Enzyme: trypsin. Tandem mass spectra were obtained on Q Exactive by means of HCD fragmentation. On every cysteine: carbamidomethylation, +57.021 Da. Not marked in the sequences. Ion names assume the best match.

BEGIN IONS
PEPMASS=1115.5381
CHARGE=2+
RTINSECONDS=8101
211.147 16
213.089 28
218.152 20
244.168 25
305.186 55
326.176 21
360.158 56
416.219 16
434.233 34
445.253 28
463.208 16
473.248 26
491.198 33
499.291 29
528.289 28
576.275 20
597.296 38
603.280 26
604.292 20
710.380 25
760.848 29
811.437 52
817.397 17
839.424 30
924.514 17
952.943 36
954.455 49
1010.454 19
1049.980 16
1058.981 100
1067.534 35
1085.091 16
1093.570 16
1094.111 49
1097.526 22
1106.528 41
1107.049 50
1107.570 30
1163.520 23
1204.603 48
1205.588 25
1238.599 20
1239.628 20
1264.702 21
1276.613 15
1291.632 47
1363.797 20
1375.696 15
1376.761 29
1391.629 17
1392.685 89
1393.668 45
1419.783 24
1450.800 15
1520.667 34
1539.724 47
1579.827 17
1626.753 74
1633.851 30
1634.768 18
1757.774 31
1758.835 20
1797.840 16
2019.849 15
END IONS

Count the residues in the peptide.
The peptide is 19 residues long.

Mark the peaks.
218.15 -> y_2+, 305.19 -> y_3+, 434.23 -> y_4+, 597.30 -> y_5+, 710.38 -> y_6+, 839.42 -> y_7+, 954.46 -> y_8+, 1067.53 -> y_9+, 1204.60 -> y_10+, 1291.63 -> y_11+, 1392.69 -> y_12+, 1539.72 -> y_13+, 1626.75 -> y_14+, 952.94 -> y_16++, 1010.45 -> y_17++, 1058.98 -> y_18++, 211.15 -> b_2+, 326.18 -> b_3+, 473.25 -> b_4+, 604.29 -> b_5+, 1163.52 -> b_10+, 1276.61 -> b_11+, 1391.63 -> b_12+, 1520.67 -> b_13+, 760.85 -> b_13++, 817.40 -> b_14++, 416.22 -> y_4-H2O+, 1049.98 -> y_18-H2O++, 1106.53 -> precursor-H2O++, 213.09 -> internal-PD, 360.16 -> internal-PDF, 491.20 -> internal-PDFM

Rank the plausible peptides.
IPDFMSFTSHIDELYESAK
Estimated probability: 99%

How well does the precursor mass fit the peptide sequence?
Using the theoretical m/z of 1115.5223, one obtains an error of +14.2 ppm.